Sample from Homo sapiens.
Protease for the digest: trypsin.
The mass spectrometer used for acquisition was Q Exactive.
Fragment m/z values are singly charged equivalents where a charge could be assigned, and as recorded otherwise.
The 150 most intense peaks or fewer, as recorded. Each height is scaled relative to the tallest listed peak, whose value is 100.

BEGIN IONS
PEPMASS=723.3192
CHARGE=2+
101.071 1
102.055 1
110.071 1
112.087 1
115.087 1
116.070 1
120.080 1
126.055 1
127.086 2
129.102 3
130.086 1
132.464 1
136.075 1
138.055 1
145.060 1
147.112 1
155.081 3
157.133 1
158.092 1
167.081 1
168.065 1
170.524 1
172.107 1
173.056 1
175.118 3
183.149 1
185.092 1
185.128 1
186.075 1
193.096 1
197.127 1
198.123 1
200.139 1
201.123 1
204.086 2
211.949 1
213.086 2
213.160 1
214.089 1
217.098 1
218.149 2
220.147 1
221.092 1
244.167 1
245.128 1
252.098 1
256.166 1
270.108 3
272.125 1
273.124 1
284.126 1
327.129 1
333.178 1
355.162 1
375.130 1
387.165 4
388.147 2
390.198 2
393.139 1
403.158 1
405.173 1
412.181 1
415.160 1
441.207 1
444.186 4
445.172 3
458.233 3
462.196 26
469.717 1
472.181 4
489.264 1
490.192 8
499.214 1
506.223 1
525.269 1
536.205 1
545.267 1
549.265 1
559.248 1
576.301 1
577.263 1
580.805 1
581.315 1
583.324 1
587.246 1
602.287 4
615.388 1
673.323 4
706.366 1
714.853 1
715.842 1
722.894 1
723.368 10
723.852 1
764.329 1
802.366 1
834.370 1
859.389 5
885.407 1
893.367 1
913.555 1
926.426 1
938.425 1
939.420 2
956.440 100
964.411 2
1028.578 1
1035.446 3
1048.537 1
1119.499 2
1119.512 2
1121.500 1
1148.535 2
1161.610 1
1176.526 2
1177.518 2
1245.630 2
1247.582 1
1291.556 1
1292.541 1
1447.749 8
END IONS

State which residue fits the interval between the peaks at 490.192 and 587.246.
Difference 97.054, in line with proline (P) (residue mass 97.053).

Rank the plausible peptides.
GPDGYPGEAGSPGER
Estimated confidence: very high

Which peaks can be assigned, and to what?
immonium E (102.055), immonium R-NH3 (112.087), a2 (127.086), immonium Y (136.075), internal GS (145.060), b2 (155.081), y1-NH3 (158.092), internal SP-H2O (167.081), internal DG (173.056), y1 (175.118), internal SP (185.092), internal GY-CO (193.096), internal PD (213.086), internal PD iso1 (214.089), internal GY (221.092), b3-H2O (252.098), b3 (270.108), internal PGE (284.126), b4 (327.129), internal PGEA (355.162), internal PGEAG (412.181), y4-NH3 (441.207), y4 (458.233), a5 (462.196), y10-H2O²⁺ (469.717), b5-H2O (472.181), b5 (490.192), internal PGEAGS (499.214), y5 (545.267), a6 (559.248), b6 (587.246), y6 (602.287), y7 (673.323), y8 (802.366), y9 (859.389), y10-H2O (938.425), y10-NH3 (939.420), y10 (956.440), y11 (1119.512), y12 (1176.526), y13 (1291.556)

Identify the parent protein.
Collagen alpha-2(VI) chain (COL6A2, P12110), residues 352 to 366.